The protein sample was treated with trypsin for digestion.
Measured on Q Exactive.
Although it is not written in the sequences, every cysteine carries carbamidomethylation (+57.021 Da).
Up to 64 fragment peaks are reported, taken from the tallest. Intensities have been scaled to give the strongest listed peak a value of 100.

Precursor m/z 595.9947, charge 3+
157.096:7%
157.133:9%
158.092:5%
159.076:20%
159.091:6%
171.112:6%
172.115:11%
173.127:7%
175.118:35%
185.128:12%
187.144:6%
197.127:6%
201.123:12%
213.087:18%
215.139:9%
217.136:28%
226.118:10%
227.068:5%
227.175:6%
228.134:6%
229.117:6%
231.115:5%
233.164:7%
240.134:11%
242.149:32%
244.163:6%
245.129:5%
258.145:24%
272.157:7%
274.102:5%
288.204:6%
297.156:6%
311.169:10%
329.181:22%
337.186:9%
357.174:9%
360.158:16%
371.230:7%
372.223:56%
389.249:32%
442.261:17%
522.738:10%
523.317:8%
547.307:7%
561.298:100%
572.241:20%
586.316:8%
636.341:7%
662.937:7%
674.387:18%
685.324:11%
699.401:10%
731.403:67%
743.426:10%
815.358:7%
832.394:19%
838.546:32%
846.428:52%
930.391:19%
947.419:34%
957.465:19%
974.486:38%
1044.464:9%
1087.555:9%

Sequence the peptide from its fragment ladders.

Precursor m/z 595.9947, charge 3+, neutral mass 1784.962 Da.

Stepping through the y ions from the C-terminus, beginning from water plus a proton (19.018):
y1 175.118: +156.100 = R
y2 288.204: +113.086 = L/I
y3 389.249: +101.045 = T
y5 561.298: +172.049 = a gap that may be D + G (this step gives no order)
y6 674.387: +113.089 = L/I
y7 731.403: +57.016 = G
y8 846.428: +115.025 = D
y9 974.486: +128.058 = Q
From the last y ion up to MH+: 811.48 = a gap that this step does not resolve

Beginning at a proton (1.007), read the b ions from the N-terminus:
b2 159.076: +158.069 = a gap that may be A + S, or G + T (this step gives no order)
b3 272.157: +113.081 = L/I
b4 329.181: +57.024 = G
b5 442.261: +113.080 = L/I
b7 586.316: +144.055 = a gap that may be G + S (this step gives no order)
b8 699.401: +113.085 = L/I

b 699.401 plus y 974.486 differs from the neutral mass plus two protons by 113.09 = L/I

So far the sequence reads <gap 158.069>LGL<gap 144.055>LLQDGL<gap 172.049>TLR, with masses in place of the unread parts. Any L could be I.

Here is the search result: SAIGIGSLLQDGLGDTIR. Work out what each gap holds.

SA accounts for the 158.069 gap (calc. 158.069).
GS accounts for the 144.055 gap (calc. 144.053).
GD accounts for the 172.049 gap (calc. 172.048).
Peptide mass: 1784.963 Da (calculated).

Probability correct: 99%
Peak annotations: 157.133 = internal AI-CO; 158.092 = y1-NH3; 159.076 = b2; 171.112 = internal IG; 173.127 = internal SL-CO; 175.118 = y1; 185.128 = internal AI; 187.144 = internal TI-CO; 197.127 = internal TI-H2O; 201.123 = internal SL; 215.139 = internal TI; 227.175 = internal LL; 228.134 = internal GIG; 240.134 = internal IGS-H2O; 242.149 = internal LQ; 244.163 = a3; 258.145 = internal IGS; 272.157 = b3; 274.102 = internal GDT; 288.204 = y2; 311.169 = b4-H2O; 329.181 = b4; 357.174 = internal LQD; 371.230 = internal IGSL; 372.223 = y3-NH3; 389.249 = y3; 442.261 = b5; 561.298 = y5; 586.316 = b7; 674.387 = y6; 699.401 = b8; 731.403 = y7; 846.428 = y8; 957.465 = y9-NH3; 974.486 = y9